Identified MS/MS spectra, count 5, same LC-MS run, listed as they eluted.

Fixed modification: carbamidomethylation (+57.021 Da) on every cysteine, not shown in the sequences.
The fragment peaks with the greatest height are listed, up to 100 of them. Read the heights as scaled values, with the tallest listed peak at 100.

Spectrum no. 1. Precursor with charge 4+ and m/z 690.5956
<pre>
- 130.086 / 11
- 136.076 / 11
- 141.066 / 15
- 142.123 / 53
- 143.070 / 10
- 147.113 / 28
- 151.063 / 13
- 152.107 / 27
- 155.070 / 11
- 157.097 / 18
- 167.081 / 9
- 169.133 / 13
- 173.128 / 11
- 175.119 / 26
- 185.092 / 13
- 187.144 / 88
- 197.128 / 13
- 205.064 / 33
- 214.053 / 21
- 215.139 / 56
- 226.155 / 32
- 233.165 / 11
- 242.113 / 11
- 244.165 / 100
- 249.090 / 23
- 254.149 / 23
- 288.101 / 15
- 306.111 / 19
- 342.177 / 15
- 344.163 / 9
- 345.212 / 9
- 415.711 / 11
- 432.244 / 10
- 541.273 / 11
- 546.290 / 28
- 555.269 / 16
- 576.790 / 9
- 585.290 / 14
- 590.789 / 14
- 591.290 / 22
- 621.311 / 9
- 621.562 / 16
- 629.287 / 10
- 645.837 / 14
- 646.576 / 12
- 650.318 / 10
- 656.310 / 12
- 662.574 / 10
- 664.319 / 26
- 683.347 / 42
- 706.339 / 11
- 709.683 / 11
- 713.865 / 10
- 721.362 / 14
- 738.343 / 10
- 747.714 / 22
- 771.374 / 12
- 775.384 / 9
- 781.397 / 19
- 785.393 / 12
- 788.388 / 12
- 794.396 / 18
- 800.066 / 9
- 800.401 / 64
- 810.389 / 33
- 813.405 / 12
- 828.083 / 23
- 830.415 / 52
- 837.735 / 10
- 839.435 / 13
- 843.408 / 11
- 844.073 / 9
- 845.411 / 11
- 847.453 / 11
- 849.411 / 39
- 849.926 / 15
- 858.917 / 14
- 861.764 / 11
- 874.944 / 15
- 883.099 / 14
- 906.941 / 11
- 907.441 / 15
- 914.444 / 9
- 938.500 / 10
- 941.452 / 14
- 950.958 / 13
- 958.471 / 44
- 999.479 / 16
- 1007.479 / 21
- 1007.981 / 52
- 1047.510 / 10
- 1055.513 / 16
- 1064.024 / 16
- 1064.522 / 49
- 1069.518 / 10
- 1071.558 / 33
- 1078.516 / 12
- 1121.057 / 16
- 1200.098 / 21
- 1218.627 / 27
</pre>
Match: LTM[+15.9949]GTLLNSDRDHAFLQFHNSTPK - 99%
Molecular formula: C120H187N35O38S; Intensity explained: 38%; Taxon: Mus musculus; Observed mass: 2758.353 Da; Order not fixed by the main ion series: L1-T2, G4-L6, N8-S9, D10-D12, H13-A14
Peak assignments:
* 244.17 = y2
* 187.14 = a2
* 215.14 = b2
* 830.42 = y7
* 958.47 = y8
* 683.35 = y6
* 1071.56 = y9
* 226.16 = y2-18
* 147.11 = y1
* 546.29 = y5
* 1007.48 = y17(2+)
* 306.11 = internal TM[+15.9949]G
* 1064.02 = y18(2+)
* 1055.51 = y18-17(2+)
* 342.18 = y6(2+)
* 288.10 = internal TM[+15.9949]G-18
* 907.44 = y15(2+)+i
* 941.45 = y8-17
* 197.13 = b2-18
* 771.37 = b14(2+)
* 709.68 = y18(3+)
* 906.94 = y15(2+)
* 130.09 = y1-17
* 415.71 = y7(2+)
* 713.87 = y12(2+)
* 432.24 = y4
* 344.16 = b3-18
* 800.07 = y21(3+)
* 345.21 = y3

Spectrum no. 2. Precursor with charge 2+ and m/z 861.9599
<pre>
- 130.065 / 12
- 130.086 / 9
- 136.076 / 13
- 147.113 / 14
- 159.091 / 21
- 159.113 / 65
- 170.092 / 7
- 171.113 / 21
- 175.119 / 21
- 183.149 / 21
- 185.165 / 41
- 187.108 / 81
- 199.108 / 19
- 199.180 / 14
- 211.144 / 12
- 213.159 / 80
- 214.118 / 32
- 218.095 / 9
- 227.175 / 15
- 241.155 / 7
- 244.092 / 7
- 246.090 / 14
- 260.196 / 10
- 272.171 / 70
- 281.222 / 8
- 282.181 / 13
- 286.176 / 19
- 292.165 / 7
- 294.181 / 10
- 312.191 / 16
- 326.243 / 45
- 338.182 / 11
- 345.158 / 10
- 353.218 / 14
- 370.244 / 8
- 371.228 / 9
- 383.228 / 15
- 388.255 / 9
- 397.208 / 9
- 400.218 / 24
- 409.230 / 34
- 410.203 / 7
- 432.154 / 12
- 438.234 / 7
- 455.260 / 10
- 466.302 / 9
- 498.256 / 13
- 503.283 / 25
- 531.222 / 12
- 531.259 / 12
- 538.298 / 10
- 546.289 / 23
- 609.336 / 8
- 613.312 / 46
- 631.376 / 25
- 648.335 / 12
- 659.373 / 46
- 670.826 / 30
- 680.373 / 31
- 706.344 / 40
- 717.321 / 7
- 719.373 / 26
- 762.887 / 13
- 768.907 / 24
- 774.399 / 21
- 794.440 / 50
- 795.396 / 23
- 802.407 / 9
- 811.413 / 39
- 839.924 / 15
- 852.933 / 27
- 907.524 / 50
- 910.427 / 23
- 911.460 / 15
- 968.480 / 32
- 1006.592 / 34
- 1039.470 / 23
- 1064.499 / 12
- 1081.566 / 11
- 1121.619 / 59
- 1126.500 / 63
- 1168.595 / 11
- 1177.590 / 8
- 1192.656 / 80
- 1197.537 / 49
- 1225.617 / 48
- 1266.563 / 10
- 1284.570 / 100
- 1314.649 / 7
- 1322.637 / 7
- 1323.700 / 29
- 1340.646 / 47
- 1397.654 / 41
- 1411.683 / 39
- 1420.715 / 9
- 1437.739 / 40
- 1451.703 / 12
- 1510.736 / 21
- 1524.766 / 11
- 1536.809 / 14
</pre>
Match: SVVNMADVIYKDQLK - 99%
Molecular formula: C76H127N19O24S; Intensity explained: 32%; Taxon: Mus musculus; Observed mass: 1721.905 Da; Order not fixed by the main ion series: S1-V2
Peak assignments:
* 187.11 = b2
* 1192.66 = y10
* 159.11 = a2
* 1121.62 = y9
* 794.44 = y6
* 907.52 = y7
* 1437.74 = y12
* 1006.59 = y8
* 1323.70 = y11
* 719.37 = y12(2+)
* 503.28 = y4
* 631.38 = y5
* 400.22 = b4
* 768.91 = y13(2+)
* 286.18 = b3
* 911.46 = b9-18
* 147.11 = y1
* 1536.81 = y13
* 136.08 = immonium Y
* 531.26 = b5
* 432.15 = internal NMAD
* 260.20 = y2
* 345.16 = internal VNM
* 371.23 = y3-17
* 388.26 = y3
* 130.09 = y1-17
* 1420.72 = y12-17
* 370.24 = y3-18
* 717.32 = b7

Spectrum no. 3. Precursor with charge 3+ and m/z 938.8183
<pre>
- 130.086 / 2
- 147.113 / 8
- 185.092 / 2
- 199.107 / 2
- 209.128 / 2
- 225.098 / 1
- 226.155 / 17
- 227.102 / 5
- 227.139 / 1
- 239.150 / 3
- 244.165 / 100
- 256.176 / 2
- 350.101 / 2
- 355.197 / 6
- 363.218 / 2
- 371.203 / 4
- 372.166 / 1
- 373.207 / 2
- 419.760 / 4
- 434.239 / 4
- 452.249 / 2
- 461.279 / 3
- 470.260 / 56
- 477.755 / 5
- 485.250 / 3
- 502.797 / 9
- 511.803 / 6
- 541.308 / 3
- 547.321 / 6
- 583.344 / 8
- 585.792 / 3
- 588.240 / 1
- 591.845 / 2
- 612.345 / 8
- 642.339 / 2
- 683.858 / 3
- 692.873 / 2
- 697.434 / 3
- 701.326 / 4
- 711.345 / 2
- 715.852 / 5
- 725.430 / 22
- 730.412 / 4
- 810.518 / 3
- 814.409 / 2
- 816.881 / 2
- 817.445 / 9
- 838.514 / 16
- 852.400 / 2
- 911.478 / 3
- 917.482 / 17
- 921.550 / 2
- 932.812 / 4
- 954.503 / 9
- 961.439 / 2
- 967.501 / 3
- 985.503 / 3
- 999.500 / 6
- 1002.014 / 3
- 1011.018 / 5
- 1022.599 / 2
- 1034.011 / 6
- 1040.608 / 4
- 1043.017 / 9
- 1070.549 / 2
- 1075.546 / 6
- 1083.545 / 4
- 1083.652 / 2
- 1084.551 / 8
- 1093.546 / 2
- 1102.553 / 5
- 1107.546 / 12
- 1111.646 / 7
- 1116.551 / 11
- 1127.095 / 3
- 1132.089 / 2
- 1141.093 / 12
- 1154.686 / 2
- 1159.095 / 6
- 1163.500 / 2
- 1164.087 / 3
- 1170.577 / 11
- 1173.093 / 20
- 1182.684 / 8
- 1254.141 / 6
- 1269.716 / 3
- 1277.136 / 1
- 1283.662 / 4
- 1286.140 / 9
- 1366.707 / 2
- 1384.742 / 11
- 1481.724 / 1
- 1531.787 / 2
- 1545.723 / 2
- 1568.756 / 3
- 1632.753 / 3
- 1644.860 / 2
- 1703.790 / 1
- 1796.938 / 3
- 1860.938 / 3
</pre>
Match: VRDGIAIITTAASDM[+15.9949]LSEHSFIPEPK - 99%
Molecular formula: C123H200N32O41S; Intensity explained: 85%; Taxon: Mus musculus; Observed mass: 2813.433 Da; Order not fixed by the main ion series: V1-R2, G4-I5
Peak assignments:
* 244.17 = y2
* 470.26 = y4
* 725.43 = b7
* 1173.09 = b22(2+)
* 917.48 = parent-64(3+)
* 226.16 = y2-18
* 838.51 = b8
* 1107.55 = b21-18(2+)
* 1116.55 = b21(2+)
* 1170.58 = y10
* 1384.74 = b14
* 817.45 = y7
* 954.50 = y8
* 1286.14 = b24(2+)
* 1043.02 = b20(2+)
* 147.11 = y1
* 583.34 = y5
* 612.35 = b6
* 1182.68 = b12
* 1111.65 = b11
* 999.50 = b19(2+)
* 547.32 = b11-18(2+)
* 1034.01 = b20-18(2+)
* 355.20 = y3-18
* 511.80 = b10-18(2+)
* 227.10 = internal PE
* 477.76 = y8(2+)
* 715.85 = y12(2+)
* 932.81 = parent-18(3+)
* 371.20 = b3
* 1040.61 = b10
* 1083.55 = y9
* 730.41 = y6
* 1283.66 = y11
* 419.76 = b8(2+)
* 1164.09 = b22-18(2+)
* 585.79 = y10(2+)
* 1860.94 = b18
* 461.28 = b9-18(2+)
* 810.52 = a8
* 697.43 = a7
* 485.25 = internal HSFI
* 541.31 = b5
* 1632.75 = y14
* 683.86 = y12-64(2+)
* 1269.72 = b13
* 1796.94 = b18-64
* 239.15 = b2-17
* 1568.76 = y14-64
* 130.09 = y1-17
* 452.25 = y4-18
* 256.18 = b2
* 816.88 = y14(2+)
* 692.87 = b14(2+)
* 1154.69 = a12
* 921.55 = b9-18
* 363.22 = b7(2+)
* 373.21 = y3
* 199.11 = internal PE-28
* 1093.55 = y20-17(2+)
* 1022.60 = b10-18
* 350.10 = internal SDM[+15.9949]
* 1083.65 = a11
* 1531.79 = b15
* 642.34 = y11(2+)
* 1366.71 = y12-64
* 1545.72 = y13
* 852.40 = y15(2+)
* 591.85 = b12(2+)
* 1644.86 = b16
* 227.14 = y2-17
* 372.17 = internal HSF
* 1277.14 = b24-18(2+)
* 1703.79 = y15
* 225.10 = internal HS
* 1481.72 = y13-64

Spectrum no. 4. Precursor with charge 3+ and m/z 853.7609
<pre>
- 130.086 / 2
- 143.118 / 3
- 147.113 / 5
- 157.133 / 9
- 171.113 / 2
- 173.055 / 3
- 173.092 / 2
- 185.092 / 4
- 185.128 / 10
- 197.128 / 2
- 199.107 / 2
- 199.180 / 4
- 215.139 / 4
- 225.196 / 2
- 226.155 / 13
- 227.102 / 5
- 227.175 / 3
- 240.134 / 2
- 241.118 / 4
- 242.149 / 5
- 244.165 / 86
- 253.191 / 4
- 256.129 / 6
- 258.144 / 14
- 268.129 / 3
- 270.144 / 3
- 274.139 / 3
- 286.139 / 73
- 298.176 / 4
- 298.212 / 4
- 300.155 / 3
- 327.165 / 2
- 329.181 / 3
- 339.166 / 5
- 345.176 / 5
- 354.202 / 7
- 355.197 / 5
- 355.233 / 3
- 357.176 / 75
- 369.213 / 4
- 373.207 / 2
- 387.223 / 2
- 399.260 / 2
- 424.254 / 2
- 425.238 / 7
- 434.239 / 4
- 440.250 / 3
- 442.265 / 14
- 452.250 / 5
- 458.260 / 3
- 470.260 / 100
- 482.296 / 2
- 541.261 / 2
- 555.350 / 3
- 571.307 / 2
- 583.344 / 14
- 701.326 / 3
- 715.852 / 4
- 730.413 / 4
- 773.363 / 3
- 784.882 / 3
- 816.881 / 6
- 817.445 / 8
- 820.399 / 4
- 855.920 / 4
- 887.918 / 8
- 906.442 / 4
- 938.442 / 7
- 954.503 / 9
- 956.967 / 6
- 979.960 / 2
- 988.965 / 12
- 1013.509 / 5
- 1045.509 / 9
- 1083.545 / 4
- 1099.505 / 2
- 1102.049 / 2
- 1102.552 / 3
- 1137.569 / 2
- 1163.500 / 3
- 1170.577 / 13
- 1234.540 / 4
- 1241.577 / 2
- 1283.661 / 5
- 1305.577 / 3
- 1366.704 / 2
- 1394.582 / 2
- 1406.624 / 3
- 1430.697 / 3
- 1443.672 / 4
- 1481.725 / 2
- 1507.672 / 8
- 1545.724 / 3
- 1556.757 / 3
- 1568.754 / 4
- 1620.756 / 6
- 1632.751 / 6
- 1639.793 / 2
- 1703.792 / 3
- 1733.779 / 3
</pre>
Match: DGIAIITTAASDM[+15.9949]LSEHSFIPEPK - 99%
Molecular formula: C112H179N27O39S; Intensity explained: 83%; Taxon: Mus musculus; Observed mass: 2558.261 Da; Order not fixed by the main ion series: D1-G2
Peak assignments:
* 470.26 = b5
* 244.17 = y2
* 357.18 = b4
* 286.14 = b3
* 442.27 = a5
* 258.14 = a3
* 583.34 = b6
* 1170.58 = y10
* 226.16 = y2-18
* 988.97 = b19(2+)
* 185.13 = internal IA
* 157.13 = internal IA-28
* 954.50 = y8
* 1045.51 = b20(2+)
* 817.45 = y7
* 887.92 = y16(2+)
* 938.44 = y17(2+)
* 816.88 = y14(2+)
* 1632.75 = y14
* 256.13 = internal TTA-18
* 452.25 = b5-18
* 355.20 = y3-18
* 242.15 = internal GIA
* 147.11 = y1
* 1283.66 = y11
* 227.10 = internal PE
* 345.18 = internal TTAA
* 339.17 = b4-18
* 1568.75 = y14-64
* 1083.55 = y9
* 298.21 = internal IAI
* 199.18 = internal II-28
* 215.14 = internal IT
* 715.85 = y12(2+)
* 730.41 = y6
* 906.44 = y17-64(2+)
* 855.92 = y16-64(2+)
* 1102.55 = y20(2+)+i
* 1703.79 = y15
* 355.23 = internal GIAI
* 784.88 = y14-64(2+)
* 173.06 = b2
* 555.35 = a6
* 1430.70 = y12
* 329.18 = a4
* 143.12 = internal GI-28
* 1545.72 = y13
* 274.14 = internal TTA
* 227.18 = internal II
* 773.36 = y13(2+)
* 268.13 = b3-18
* 1639.79 = y15-64
* 1102.05 = y20(2+)
* 1366.70 = y12-64
* 979.96 = b19-18(2+)
* 373.21 = y3
* 130.09 = y1-17
* 171.11 = internal GI
* 197.13 = internal IT-18
* 1137.57 = y21(2+)
* 173.09 = internal TA
* 1481.73 = y13-64
* 399.26 = internal AIIT
* 387.22 = internal ITTA
* 199.11 = internal PE-28

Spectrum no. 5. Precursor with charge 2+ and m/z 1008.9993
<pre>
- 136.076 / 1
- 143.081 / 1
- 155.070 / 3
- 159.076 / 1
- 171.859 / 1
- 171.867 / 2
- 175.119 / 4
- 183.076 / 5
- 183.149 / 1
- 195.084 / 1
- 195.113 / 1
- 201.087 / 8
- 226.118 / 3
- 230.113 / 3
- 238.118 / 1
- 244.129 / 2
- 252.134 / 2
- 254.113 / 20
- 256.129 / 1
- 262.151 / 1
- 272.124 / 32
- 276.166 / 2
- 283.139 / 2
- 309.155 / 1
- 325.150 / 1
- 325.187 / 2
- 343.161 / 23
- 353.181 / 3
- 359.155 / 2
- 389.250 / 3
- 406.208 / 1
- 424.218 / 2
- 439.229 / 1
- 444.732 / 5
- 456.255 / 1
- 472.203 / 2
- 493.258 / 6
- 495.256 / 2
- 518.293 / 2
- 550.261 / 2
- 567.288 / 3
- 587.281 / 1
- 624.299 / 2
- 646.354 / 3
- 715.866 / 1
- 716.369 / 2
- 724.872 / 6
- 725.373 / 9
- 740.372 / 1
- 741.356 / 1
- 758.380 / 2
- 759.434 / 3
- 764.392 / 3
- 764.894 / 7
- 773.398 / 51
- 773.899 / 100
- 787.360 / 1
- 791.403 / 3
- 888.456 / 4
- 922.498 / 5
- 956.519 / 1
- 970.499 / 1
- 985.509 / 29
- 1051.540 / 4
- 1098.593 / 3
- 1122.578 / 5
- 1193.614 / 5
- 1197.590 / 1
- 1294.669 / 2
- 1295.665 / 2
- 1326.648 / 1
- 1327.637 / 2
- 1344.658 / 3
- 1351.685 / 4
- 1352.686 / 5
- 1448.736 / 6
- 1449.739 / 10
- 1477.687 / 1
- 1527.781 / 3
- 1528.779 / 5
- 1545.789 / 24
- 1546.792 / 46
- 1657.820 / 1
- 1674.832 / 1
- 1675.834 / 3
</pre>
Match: [+42.0106]-ASAAEPPGTAAEYLQELTR - 99%
Molecular formula: C87H137N23O32; Intensity explained: 52%; Taxon: Mus musculus; Observed mass: 2015.984 Da; Order not fixed by the main ion series: A1-S2
Peak assignments:
* 773.40 = y14(2+)
* 272.12 = b3
* 1545.79 = y14
* 343.16 = b4
* 254.11 = b3-18
* 1449.74 = y13+i
* 725.37 = y13(2+)+i
* 201.09 = b2
* 1448.74 = y13
* 724.87 = y13(2+)
* 1352.69 = y12+i
* 1528.78 = y14-18+i
* 1193.61 = y10
* 922.50 = y7
* 1122.58 = y9
* 183.08 = b2-18
* 1351.69 = y12
* 175.12 = y1
* 1051.54 = y8
* 353.18 = internal PPGT
* 764.39 = y14-18(2+)
* 759.43 = y6
* 389.25 = y3
* 1527.78 = y14-18
* 646.35 = y5
* 230.11 = internal SAA
* 359.16 = internal SAAE
* 518.29 = y4
* 276.17 = y2
* 472.20 = b5
* 424.22 = internal PPGTA
* 495.26 = internal PPGTAA
* 1295.67 = y11+i
* 1294.67 = y11
* 244.13 = a3
* 252.13 = internal PPG
* 715.87 = y13-18(2+)
* 1674.83 = y15
* 325.15 = b4-18
* 256.13 = internal PGT
* 143.08 = internal AA
* 238.12 = internal PGT-18
* 159.08 = internal SA
* 195.11 = internal PP
* 136.08 = immonium Y

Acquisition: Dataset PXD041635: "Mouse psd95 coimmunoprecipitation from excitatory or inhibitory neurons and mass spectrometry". The sample analysed here came from Mus musculus. Sample details: genotype: PSD95-GFP knock-in, Cre in CaMKII excitatory neurons; neuron type: excitatory; extract: GFP nanobody pull-down of PSD95 complexes. The proteins were cleaved with trypsin. Fragment spectra were generated by HCD and measured on LTQ.